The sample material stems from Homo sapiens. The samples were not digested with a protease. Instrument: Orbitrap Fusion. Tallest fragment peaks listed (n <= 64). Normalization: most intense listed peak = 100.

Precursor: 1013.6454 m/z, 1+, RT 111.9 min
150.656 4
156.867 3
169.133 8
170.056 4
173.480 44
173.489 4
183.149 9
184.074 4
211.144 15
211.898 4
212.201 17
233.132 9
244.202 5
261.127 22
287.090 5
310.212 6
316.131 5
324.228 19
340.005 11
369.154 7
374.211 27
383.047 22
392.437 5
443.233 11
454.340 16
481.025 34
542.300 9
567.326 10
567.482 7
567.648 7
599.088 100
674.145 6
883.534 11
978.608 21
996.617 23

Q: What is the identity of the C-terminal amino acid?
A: L/I, that is, leucine or isoleucine.

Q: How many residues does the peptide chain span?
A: Peptide length = 9 residues.

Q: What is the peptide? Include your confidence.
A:
1. M[+15.9949]LLSVPLLL-[-0.9840] - very high

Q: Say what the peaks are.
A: {"a2": 233.132, "y2": 244.202, "b2": 261.127, "b3-CH4SO": 310.212, "int PLL": 324.228, "b3": 374.211, "b4-H2O": 443.233, "y4": 454.340, "b5-H2O": 542.300, "b8": 883.534, "p-NH3": 996.617}

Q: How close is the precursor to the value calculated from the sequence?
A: Computed m/z 1013.6428, giving +2.6 ppm error.